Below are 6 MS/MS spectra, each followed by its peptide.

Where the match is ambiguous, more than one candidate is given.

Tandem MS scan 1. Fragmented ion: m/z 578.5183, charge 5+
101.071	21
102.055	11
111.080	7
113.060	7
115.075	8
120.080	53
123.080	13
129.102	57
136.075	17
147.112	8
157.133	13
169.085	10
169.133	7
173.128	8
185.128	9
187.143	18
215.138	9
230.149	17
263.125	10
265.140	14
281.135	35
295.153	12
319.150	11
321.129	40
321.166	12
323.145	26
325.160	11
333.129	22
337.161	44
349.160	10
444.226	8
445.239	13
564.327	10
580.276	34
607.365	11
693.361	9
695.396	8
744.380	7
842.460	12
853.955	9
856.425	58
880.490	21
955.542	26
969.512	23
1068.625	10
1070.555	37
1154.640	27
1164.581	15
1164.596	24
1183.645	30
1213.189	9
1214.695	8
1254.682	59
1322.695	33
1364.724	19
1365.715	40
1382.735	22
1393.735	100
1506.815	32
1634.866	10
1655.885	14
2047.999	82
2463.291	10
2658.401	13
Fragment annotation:
564.327  y5
693.361  y6 +E
856.425  y7 +Y
969.512  y8 +I
1070.555  y9 +T
1183.645  y10 +L
1254.682  y11 +A
1382.735  y12 +Q
2463.291  y22
230.149  b2 +TK
1322.695  b12
1393.735  b13 +A
1506.815  b14 +L
1634.866  b15 +Q
1364.724  y12-H2O
1365.715  y12-NH3
157.133  int(AL-CO)
185.128  int(AL)
187.143  int(LT-CO)
215.138  int(LT)
101.071  Q immonium
102.055  E immonium
120.080  F immonium
136.075  Y immonium
Candidate: TKPVTGNLRPEEALQALTIYEGKFGR
Certainty: probable
Competing matches: none
Intensity explained: 48%
Cleavages seen: 12 of 25

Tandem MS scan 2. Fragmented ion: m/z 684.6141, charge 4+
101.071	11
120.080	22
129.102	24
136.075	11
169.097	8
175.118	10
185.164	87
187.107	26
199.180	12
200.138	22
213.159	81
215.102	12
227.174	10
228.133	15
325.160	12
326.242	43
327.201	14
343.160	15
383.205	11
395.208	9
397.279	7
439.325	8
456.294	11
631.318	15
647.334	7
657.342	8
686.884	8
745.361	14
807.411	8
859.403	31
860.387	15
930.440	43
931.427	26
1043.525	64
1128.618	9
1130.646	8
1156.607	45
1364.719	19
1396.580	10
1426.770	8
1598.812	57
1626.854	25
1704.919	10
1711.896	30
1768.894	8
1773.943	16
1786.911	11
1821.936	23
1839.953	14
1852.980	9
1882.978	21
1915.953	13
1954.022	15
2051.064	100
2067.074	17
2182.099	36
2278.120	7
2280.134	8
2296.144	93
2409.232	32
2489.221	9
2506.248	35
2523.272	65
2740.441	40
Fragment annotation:
175.118  y1 +R
1704.919  y16
2067.074  y19 +NTF
2182.099  y20 +D
2296.144  y21 +N
2409.232  y22 +L
2523.272  y23 +N
213.159  b2 +VI
327.201  b3 +N
2278.120  y21-H2O
2506.248  y23-NH3
185.164  a2
228.133  int(GVA)
343.160  int(LND)
120.080  F immonium
Candidate: VINLNDNTFTEKGGVAMAETLKTLR
Certainty: probable
Competing matches: none
Intensity explained: 36%
Cleavages seen: 7 of 24

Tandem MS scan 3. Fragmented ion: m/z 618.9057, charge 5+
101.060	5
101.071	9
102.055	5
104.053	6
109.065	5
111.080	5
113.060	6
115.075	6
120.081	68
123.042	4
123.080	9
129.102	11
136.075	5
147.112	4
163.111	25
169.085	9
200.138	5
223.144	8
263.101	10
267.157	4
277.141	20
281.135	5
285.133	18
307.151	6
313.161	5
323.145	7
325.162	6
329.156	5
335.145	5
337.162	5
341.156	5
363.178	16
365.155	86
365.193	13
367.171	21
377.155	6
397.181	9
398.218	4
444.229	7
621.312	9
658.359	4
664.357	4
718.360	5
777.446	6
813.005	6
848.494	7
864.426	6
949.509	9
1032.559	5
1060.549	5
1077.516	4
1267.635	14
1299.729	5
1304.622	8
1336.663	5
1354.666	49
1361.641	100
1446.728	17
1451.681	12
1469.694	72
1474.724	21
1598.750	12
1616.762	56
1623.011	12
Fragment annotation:
147.112  y1 +K
949.509  y7
1267.635  y10 +GNF
1354.666  y11 +S
1469.694  y12 +D
1616.762  y13 +F
285.133  b2 +FH
398.218  b3 +L
864.426  b7
1060.549  b9 +PV
1304.622  b11 +ED
1361.641  b12 +G
1474.724  b13 +I
129.102  y1-H2O
1336.663  y11-H2O
1451.681  y12-H2O
1598.750  y13-H2O
1032.559  a9
1446.728  a13
263.101  int(FD)
101.071  Q immonium
102.055  E immonium
120.081  F immonium
Candidate: FHLDLTHPVEDGIFDSGNFEQFLREK
Certainty: probable
Competing matches: none
Intensity explained: 57%
Cleavages seen: 12 of 25

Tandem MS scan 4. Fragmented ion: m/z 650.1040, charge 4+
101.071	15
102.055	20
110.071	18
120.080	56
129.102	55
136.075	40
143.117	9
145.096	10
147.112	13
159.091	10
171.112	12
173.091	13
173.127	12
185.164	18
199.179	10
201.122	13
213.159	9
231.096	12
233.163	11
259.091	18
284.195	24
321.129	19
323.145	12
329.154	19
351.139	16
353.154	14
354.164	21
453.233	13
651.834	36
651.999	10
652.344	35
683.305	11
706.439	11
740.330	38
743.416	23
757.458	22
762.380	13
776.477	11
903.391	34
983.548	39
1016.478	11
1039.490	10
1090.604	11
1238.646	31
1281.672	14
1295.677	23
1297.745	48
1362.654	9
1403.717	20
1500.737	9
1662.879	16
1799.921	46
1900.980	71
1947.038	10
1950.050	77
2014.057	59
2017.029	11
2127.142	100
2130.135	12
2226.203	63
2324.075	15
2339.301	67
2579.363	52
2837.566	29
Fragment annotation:
776.477  y7
1662.879  y16
1799.921  y17 +H
1900.980  y18 +T
2014.057  y19 +L
2127.142  y20 +L
2226.203  y21 +V
2339.301  y22 +I
259.091  b2 +EE
354.164  b3-H2O
453.233  b4-H2O
102.055  a1
231.096  a2
110.071  H immonium
120.080  F immonium
Candidate: EEIVLLTHGDSVDKVADGFKVVAR
Certainty: probable
Competing matches: none
Intensity explained: 37%
Cleavages seen: 8 of 23

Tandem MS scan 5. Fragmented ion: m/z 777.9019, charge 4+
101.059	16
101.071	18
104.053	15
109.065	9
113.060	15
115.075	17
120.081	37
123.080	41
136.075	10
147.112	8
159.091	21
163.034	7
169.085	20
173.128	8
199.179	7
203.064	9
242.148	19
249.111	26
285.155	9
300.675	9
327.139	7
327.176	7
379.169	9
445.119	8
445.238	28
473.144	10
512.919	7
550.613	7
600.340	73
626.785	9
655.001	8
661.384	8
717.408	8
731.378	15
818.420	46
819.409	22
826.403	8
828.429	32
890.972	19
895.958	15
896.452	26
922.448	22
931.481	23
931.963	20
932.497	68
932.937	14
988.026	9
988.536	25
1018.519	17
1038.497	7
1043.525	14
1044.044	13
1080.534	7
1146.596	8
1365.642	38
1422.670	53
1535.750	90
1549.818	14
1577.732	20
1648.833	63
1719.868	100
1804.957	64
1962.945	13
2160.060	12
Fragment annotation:
600.340  y6
300.675  y6^2+
731.378  y7 +M
818.420  y8 +S
1018.519  y10 +SL
1146.596  y11 +Q
203.064  b2 +DS
626.785  b13^2+
1365.642  b14 +I
1422.670  b15 +G
1535.750  b16 +L
1648.833  b17 +L
1719.868  b18 +A
895.958  b19^2+ +A
931.481  b20^2+ +A
655.001  b21^3+ +T
2160.060  b23-H2O
1080.534  b23-H2O^2+
242.148  int(AGI)
101.071  Q immonium
104.053  M immonium
896.452  b19^2+ iso1
Candidate: DSQGHGRDLSAAGIGLLAAATQSLSMPASLGR
Certainty: probable
Competing matches: none
Intensity explained: 48%
Cleavages seen: 14 of 31

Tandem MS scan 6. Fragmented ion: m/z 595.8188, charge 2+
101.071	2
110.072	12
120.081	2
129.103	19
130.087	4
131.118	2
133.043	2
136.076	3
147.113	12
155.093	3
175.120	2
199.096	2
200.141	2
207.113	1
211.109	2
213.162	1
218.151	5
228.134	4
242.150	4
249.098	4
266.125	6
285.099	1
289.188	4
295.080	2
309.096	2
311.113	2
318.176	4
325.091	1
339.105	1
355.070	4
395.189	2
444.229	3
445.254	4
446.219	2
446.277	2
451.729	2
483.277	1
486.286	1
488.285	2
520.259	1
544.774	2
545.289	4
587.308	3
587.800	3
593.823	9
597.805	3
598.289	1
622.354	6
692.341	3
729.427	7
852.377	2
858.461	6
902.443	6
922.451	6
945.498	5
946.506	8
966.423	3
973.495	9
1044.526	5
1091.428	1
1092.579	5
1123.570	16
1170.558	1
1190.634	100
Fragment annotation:
147.113  y1 +K
218.151  y2 +A
289.188  y3 +A
395.189  b7^2+
902.443  b8 +I
451.729  b8^2+
973.495  b9 +A
1044.526  b10 +A
129.103  y1-H2O
130.087  y1-NH3
200.141  y2-H2O
133.043  a1
945.498  a9
587.308  p-NH3^2+
1190.634  p
Candidate: C[+57.0215]SASNRIIAAK
Certainty: probable
Competing matches: none
Intensity explained: 51%
Cleavages seen: 4 of 10

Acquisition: The study covers Homo sapiens and Mus musculus. The study asks how polyglutamine-expanded huntingtin disrupts translation, leading to ribosome pausing, collisions and eIF5A depletion in Huntington's disease models. Proteomics was done on isolated polysomes, including RNase-digested polysomes, and on detergent-resistant aggregate fractions from HD mouse brain and cultured cells. Enzyme used for proteolysis: trypsin. The software merged each recognised isotope cluster into one peak at charge 1.